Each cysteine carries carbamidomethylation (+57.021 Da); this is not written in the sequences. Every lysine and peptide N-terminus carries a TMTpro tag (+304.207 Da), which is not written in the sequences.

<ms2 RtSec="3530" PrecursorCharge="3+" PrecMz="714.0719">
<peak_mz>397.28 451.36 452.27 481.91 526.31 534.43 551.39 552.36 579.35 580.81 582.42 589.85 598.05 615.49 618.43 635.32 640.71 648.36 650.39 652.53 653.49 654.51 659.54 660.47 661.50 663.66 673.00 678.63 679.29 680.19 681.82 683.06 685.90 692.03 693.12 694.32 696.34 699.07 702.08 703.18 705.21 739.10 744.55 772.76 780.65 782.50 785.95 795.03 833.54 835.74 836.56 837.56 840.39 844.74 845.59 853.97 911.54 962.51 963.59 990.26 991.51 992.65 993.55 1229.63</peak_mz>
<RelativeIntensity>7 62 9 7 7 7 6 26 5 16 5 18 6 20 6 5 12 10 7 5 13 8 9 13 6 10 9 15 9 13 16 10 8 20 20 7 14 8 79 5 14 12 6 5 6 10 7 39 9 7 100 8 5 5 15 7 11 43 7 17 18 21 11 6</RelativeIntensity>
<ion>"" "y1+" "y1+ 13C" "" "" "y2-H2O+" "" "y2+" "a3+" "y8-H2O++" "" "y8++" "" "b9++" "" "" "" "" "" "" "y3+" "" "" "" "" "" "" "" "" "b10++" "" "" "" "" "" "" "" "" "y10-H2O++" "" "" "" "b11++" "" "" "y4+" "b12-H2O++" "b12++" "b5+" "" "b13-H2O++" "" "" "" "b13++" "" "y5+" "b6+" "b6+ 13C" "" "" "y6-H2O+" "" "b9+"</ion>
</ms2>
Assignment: SSQLLEPAVEETTK (high, 99%)
Mass error: +0.9 ppm | Bond coverage: 7 of 13 | Protein: Protein ELYS (AHCTF1, Q8WYP5) | Taxon: Homo sapiens | Measured neutral mass: 2139.194 Da | Residues the ladder does not order: S1-L5, P7-V9

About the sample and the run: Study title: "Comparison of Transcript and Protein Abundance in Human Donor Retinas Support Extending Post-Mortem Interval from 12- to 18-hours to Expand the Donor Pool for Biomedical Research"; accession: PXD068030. The sample was taken from Homo sapiens. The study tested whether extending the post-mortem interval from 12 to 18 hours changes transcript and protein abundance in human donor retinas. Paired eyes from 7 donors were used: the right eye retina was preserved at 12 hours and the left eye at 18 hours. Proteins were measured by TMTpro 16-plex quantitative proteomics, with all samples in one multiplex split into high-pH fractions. Conditions of this sample: material: retina (macular punch inferior to fovea); mixed in multiplex: post-mortem interval 12 h and 18 h, 7 donors; fraction: high pH fraction 21% acetonitrile. Digestion enzyme: trypsin. The fragmentation method was CID, and the measurements were made on Orbitrap Eclipse. Fragment masses are of low resolution, good to about 0.5 m/z.